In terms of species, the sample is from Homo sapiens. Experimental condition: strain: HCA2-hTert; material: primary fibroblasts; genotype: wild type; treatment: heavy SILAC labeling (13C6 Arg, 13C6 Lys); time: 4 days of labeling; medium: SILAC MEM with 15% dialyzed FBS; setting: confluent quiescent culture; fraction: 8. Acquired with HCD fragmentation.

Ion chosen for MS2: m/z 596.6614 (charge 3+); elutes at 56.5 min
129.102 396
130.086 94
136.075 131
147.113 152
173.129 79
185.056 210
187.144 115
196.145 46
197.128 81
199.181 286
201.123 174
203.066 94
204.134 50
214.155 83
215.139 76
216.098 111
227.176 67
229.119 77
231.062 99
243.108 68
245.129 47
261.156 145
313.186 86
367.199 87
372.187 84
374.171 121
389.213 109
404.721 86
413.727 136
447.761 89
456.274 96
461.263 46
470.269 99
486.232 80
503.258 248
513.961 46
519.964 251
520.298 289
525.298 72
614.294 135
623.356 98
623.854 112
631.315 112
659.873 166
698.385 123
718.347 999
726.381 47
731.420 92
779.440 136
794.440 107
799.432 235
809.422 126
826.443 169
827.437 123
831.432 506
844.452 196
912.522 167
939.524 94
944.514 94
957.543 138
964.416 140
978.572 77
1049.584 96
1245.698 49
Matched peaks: y1 (147.113); y2 (204.134); y3 (261.156); y4 (389.213); y5 (503.258); y6 (631.315); y7 (718.347); y8 (831.432); y9 (944.514); b7 (844.452); b8 (957.543); y1-H2O (129.102); y1-NH3 (130.086); y4-NH3 (372.187); y5-NH3 (486.232); y6-NH3 (614.294); b6-NH3 (726.381); b7-H2O (826.443); b7-NH3 (827.437); b7-H2O 2+ (413.727); b8-H2O (939.524); b8-H2O 2+ (470.269); a2 (214.155); int LS-CO (173.129); int TL-CO (187.144); int TL-H2O (197.128); int LL-CO (199.181); int LS (201.123); int TL (215.139); int SQ (216.098); int LL (227.176); int QN (243.108); int PF (245.129); int PFE (374.171)
Top hit: QLKPFETLLSQNQGGK [almost certain]
Mods: none
Molecular formula: C79H130N22O25
Theoretical neutral mass: 1786.9577 Da
Error: +2.6 ppm
Bonds covered: 9 of 15
Organism: Homo sapiens
Residues the ladder does not order: Q1-T7